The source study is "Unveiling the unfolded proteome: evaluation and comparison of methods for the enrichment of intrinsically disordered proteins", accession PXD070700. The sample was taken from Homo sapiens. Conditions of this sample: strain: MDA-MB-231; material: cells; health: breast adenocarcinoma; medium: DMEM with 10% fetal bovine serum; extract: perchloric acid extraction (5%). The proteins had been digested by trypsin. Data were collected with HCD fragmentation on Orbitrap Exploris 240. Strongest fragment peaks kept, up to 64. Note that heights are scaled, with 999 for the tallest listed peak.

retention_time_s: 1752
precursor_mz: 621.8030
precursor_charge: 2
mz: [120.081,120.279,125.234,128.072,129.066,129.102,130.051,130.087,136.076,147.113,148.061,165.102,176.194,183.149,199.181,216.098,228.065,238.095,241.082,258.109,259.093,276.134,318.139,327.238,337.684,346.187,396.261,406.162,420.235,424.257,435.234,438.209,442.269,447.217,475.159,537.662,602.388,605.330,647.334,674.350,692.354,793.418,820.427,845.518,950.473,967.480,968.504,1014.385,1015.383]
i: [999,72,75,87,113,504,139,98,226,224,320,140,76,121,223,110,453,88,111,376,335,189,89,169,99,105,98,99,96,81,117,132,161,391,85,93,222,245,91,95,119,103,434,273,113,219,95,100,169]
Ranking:
  KVVDYSQFQE	0.99
Mods: none
Elemental formula: C56H83N13O19
Intensity explained: 49%
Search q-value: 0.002
Termini: one end was not made by the enzyme
Residues the ladder does not order: K1-V3
Matched peaks: {"148.061": "y1", "327.238": "b3", "442.269": "b4", "605.330": "b5", "692.354": "b6", "820.427": "b7", "967.480": "b8", "130.051": "y1-H2O", "258.109": "y2-H2O", "259.093": "y2-NH3", "406.162": "y3-NH3", "424.257": "b4-H2O", "674.350": "b6-H2O", "337.684": "b6-H2O++", "950.473": "b8-NH3", "216.098": "internal SQ", "276.134": "internal QF", "120.081": "imm(F)", "136.076": "imm(Y)"}